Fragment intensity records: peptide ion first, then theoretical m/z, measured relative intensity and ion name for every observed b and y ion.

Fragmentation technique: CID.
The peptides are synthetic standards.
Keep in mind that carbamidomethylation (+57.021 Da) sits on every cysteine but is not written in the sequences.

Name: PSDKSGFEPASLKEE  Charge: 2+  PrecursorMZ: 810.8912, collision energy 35
277.103 3% "y2"; 300.119 5% "b3"; 360.172 1% "b7^2"; 405.198 12% "y3"; 428.214 11% "b4"; 473.219 2% "b9^2";
508.738 2% "b10^2"; 515.246 4% "b5"; 518.282 17% "y4"; 525.261 1% "y9^2"; 552.254 1% "b11^2"; 553.772 1% "y10^2";
572.267 5% "b6"; 597.288 5% "y11^2"; 605.314 8% "y5"; 608.796 12% "b12^2"; 661.335 15% "y12^2"; 672.843 42% "b13^2";
676.351 3% "y6"; 718.849 11% "y13^2"; 719.336 37% "b7"; 737.365 100% "b14^2"; 762.365 61% "y14^2"; 773.404 93% "y7";
848.378 50% "b8"; 902.447 10% "y8"; 945.431 27% "b9"; 1016.468 10% "b10"; 1049.515 9% "y9"; 1103.500 13% "b11";
1106.536 9% "y10"; 1193.568 17% "y11"; 1216.584 25% "b12"; 1321.663 8% "y12"; 1344.679 5% "b13"

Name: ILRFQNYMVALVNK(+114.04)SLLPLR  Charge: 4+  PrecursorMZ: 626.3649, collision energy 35
227.175 2% "b2"; 249.674 6% "y4^2"; 288.203 3% "y2"; 314.203 5% "y7^3"; 329.705 3% "b5^2"; 349.732 2% "y6^2";
383.277 4% "b3"; 385.256 100% "y3"; 386.727 22% "b6^2"; 422.935 2% "y10^3"; 446.614 5% "y11^3"; 468.259 35% "b7^2";
470.801 10% "y7^2"; 479.636 8% "y12^3"; 498.340 55% "y4"; 523.317 10% "y13^3"; 527.822 20% "y8^2"; 530.345 3% "b4";
533.779 31% "b8^2"; 577.356 29% "y9^2"; 583.313 53% "b9^2"; 602.335 11% "b14^3"; 611.424 39% "y5"; 615.685 6% "y15^3";
618.832 16% "b10^2"; 631.345 1% "b15^3"; 633.898 12% "y10^2"; 658.404 5% "b5"; 669.417 56% "y11^2"; 675.374 15% "b11^2";
698.456 15% "y6"; 706.735 23% "b17^3"; 718.951 67% "y12^2"; 724.908 15% "b12^2"; 739.086 2% "b18^3"; 759.428 23% "y18^3";
772.446 7% "b6"; 776.780 5% "b19^3"; 781.929 8% "b13^2"; 784.471 79% "y13^2"; 797.123 14% "y19^3"; 866.003 7% "y14^2";
902.998 12% "b14^2"; 923.024 3% "y15^2"; 935.510 8% "b7"; 940.594 3% "y7"; 946.514 12% "b15^2"; 987.054 1% "y16^2";
1003.056 38% "b16^2"; 1054.637 6% "y8"; 1059.598 3% "b17^2"; 1066.550 8% "b8"; 1138.638 2% "y18^2"; 1153.705 1% "y9";
1165.619 4% "b9"; 1236.656 2% "b10"; 1349.740 2% "b11"; 1448.808 1% "b12"

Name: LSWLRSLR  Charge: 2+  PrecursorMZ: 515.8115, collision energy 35
175.119 90% "y1"; 201.123 14% "b2"; 266.172 3% "y4^2"; 288.203 21% "y2"; 322.714 10% "y5^2"; 372.214 3% "b6^2";
375.235 52% "y3"; 387.203 79% "b3"; 415.753 55% "y6^2"; 459.269 55% "y7^2"; 500.287 41% "b4"; 531.336 7% "y4";
644.420 7% "y5"; 656.388 34% "b5"; 743.420 24% "b6"; 830.500 7% "y6"; 856.504 100% "b7"

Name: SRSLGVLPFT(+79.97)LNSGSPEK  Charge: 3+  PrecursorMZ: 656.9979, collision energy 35
244.140 1% "b2"; 276.155 2% "y2"; 300.677 1% "b6^2"; 331.172 1% "b3"; 357.219 6% "b7^2"; 359.672 1% "y7^2";
373.208 11% "y3"; 405.745 3% "b8^2"; 416.214 1% "y8^2"; 444.257 4% "b4"; 460.240 7% "y4"; 479.279 3% "b9^2";
501.278 3% "b5"; 506.721 2% "y9^2"; 517.262 10% "y5"; 569.786 4% "b10^2"; 580.255 4% "y10^2"; 600.346 33% "b6";
604.294 12% "y6"; 626.328 25% "b11^2"; 628.782 100% "y11^2"; 683.350 6% "b12^2"; 685.324 32% "y12^2"; 713.430 63% "b7";
718.337 31% "y7"; 726.866 6% "b13^2"; 755.377 5% "b14^2"; 763.369 4% "y14^2"; 798.893 22% "b15^2"; 810.483 2% "b8";
819.911 4% "y15^2"; 831.421 3% "y8"; 847.419 2% "b16^2"; 863.427 6% "y16^2"; 911.940 9% "b17^2"; 957.552 2% "b9";
1012.435 2% "y9"; 1159.503 2% "y10"; 1256.556 4% "y11"

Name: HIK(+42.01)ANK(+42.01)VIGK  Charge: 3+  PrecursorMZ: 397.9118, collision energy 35
126.079 6% "b2^2"; 147.113 5% "y1"; 159.113 1% "y3^2"; 204.134 46% "y2"; 208.647 2% "y4^2"; 211.132 3% "b3^2";
246.650 5% "b4^2"; 251.150 4% "b2"; 293.700 8% "y5^2"; 303.672 13% "b5^2"; 317.218 50% "y3"; 350.721 11% "y6^2";
386.240 24% "y7^2"; 388.724 100% "b6^2"; 416.287 72% "y4"; 421.256 10% "b3"; 438.259 40% "b7^2"; 471.293 1% "y8^2";
492.293 6% "b4"; 494.801 21% "b8^2"; 523.311 12% "b9^2"; 586.392 14% "y5"; 606.336 5% "b5"; 700.435 4% "y6";
776.441 9% "b6"; 875.510 6% "b7"

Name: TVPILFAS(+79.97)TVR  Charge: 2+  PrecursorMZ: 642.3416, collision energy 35
493.757 12% "y8^2"; 524.344 2% "b5"; 542.233 100% "y4"; 613.271 7% "y5"; 760.339 3% "y6"; 873.423 2% "y7";
1083.560 6% "y9"

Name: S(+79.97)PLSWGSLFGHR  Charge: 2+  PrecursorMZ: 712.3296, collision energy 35
312.178 1% "y2"; 369.199 8% "y3"; 378.142 8% "b3"; 387.206 1% "y7^2"; 465.174 3% "b4"; 480.246 3% "y8^2";
516.268 11% "y4"; 523.762 20% "y9^2"; 580.304 61% "y10^2"; 625.274 1% "b11^2"; 629.352 100% "y5"; 716.384 2% "y6";
773.405 23% "y7"; 959.485 18% "y8"; 1046.517 46% "y9"; 1249.540 2% "b11"

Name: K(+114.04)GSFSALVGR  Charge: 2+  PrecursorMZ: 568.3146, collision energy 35
175.119 20% "y1"; 232.140 79% "y2"; 258.169 12% "y5^2"; 300.167 62% "b2"; 301.685 3% "y6^2"; 311.153 4% "b5^2";
331.209 79% "y3"; 346.672 5% "b6^2"; 375.219 1% "y7^2"; 387.199 38% "b3"; 403.214 11% "b7^2"; 418.735 5% "y8^2";
444.293 59% "y4"; 447.246 11% "y9^2"; 452.748 61% "b8^2"; 481.259 21% "b9^2"; 515.330 45% "y5"; 534.267 39% "b4";
602.362 68% "y6"; 621.299 18% "b5"; 692.336 23% "b6"; 749.430 66% "y7"; 805.420 46% "b7"; 836.462 88% "y8";
893.484 36% "y9"; 904.489 100% "b8"; 961.510 14% "b9"

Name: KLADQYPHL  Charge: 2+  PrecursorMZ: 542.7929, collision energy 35
242.186 7% "b2"; 265.142 2% "y4^2"; 269.161 21% "y2"; 278.658 5% "b5^2"; 313.223 5% "b3"; 366.214 45% "y3";
408.716 1% "b7^2"; 422.203 1% "y7^2"; 428.250 55% "b4"; 477.246 100% "b8^2"; 478.745 5% "y8^2"; 529.277 10% "y4";
556.309 4% "b5"; 657.336 35% "y5"; 719.372 36% "b6"; 772.362 20% "y6"; 816.425 18% "b7"; 843.400 74% "y7";
953.484 3% "b8"; 956.484 52% "y8"

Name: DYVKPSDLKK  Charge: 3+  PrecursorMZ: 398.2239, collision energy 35
147.113 2% "y1"; 194.650 16% "y3^2"; 252.163 7% "y4^2"; 275.208 2% "y2"; 279.098 11% "b2"; 344.205 6% "y6^2";
378.166 2% "b3"; 388.292 3% "y3"; 408.253 12% "y7^2"; 457.787 100% "y8^2"; 503.319 2% "y4"; 523.779 4% "b9^2";
539.319 3% "y9^2"; 590.351 1% "y5"; 687.404 22% "y6"; 805.373 4% "b7"

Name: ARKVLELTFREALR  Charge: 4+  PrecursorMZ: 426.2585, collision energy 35
175.119 5% "y1"; 215.466 6% "y5^3"; 228.146 11% "b2"; 244.645 1% "y4^2"; 270.845 71% "b7^3"; 284.700 10% "b5^2";
288.203 2% "y2"; 298.171 3% "y7^3"; 322.696 3% "y5^2"; 335.866 9% "y8^3"; 349.221 10% "b6^2"; 353.550 2% "b9^3";
356.240 18% "b3"; 359.240 8% "y3"; 378.880 1% "y9^3"; 396.230 26% "y6^2"; 405.763 21% "b7^2"; 416.575 6% "y10^3";
446.754 53% "y7^2"; 448.598 2% "b11^3"; 449.598 2% "y11^3"; 455.309 14% "b4"; 456.287 6% "b8^2"; 472.277 7% "b12^3";
488.283 6% "y4"; 492.296 4% "y12^3"; 503.296 100% "y8^2"; 509.972 5% "b13^3"; 529.821 3% "b9^2"; 544.330 4% "y13^3";
567.817 81% "y9^2"; 568.393 87% "b5"; 607.872 2% "b10^2"; 624.359 40% "y10^2"; 673.893 3% "y11^2"; 697.436 4% "b6";
707.912 6% "b12^2"